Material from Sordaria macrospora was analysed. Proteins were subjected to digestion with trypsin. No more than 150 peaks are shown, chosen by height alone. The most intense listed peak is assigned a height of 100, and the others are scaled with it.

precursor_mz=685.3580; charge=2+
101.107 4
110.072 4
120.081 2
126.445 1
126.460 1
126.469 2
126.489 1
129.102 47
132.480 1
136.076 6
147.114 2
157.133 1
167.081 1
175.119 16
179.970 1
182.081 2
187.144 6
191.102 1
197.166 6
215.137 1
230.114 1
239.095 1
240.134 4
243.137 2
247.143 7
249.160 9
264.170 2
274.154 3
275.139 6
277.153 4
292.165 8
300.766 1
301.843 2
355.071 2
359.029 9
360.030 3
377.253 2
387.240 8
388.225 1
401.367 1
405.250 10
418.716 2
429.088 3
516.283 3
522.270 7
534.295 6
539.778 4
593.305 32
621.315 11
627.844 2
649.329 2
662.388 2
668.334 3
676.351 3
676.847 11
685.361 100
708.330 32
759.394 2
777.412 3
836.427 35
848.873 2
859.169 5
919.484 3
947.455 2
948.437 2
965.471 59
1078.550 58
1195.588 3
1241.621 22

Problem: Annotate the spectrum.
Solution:
  175.119 y1
  522.270 y4
  593.305 y5
  708.330 y6
  836.427 y7
  418.716 y7^2+
  965.471 y8
  1078.550 y9
  539.778 y9^2+
  1241.621 y10
  621.315 y10^2+
  292.165 b2
  405.250 b3
  534.295 b4
  662.388 b5
  777.412 b6
  919.484 b8
  1195.588 b10
  947.455 y8-H2O
  948.437 y8-NH3
  274.154 b2-H2O
  275.139 b2-NH3
  387.240 b3-H2O
  388.225 b3-NH3
  516.283 b4-H2O
  759.394 b6-H2O
  101.107 a1
  264.170 a2
  377.253 a3
  676.351 precursor-H2O^2+
  676.847 precursor-NH3^2+
  685.361 precursor^2+
  249.160 int(YI-CO)
  277.153 int(YI)
  120.081 Imm-F
  136.076 Imm-Y

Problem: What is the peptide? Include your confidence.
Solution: KYIEKDAAFER
Est. probability: 99%